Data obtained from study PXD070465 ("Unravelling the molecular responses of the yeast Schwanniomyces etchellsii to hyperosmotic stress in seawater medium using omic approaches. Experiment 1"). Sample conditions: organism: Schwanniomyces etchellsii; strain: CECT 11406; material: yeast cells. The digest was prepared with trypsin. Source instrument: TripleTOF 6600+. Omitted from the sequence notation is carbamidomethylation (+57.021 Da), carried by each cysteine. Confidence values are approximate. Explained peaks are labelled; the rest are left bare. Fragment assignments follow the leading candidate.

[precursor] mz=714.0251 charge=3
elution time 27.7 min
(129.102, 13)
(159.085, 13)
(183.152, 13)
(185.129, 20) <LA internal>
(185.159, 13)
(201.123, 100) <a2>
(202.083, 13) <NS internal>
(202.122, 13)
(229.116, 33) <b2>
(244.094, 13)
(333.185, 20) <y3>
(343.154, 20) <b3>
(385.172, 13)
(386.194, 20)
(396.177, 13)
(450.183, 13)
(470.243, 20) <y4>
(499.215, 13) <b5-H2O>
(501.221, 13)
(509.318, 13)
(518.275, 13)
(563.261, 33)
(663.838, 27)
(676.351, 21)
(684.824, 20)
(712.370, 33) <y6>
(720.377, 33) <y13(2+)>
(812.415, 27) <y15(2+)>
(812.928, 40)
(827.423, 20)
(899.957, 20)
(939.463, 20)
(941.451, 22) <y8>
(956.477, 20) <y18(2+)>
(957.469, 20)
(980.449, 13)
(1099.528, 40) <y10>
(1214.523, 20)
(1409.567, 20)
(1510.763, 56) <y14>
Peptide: DINSSLALLNASNDIEHTGR
Conf.: very strong, 99%
Molecular formula: C88H146N28O34
Calculated mass: 2139.0556 Da
Share of listed intensity explained: 51%
Cleavages seen: 10 of 19
Neutral mass: 2139.053 Da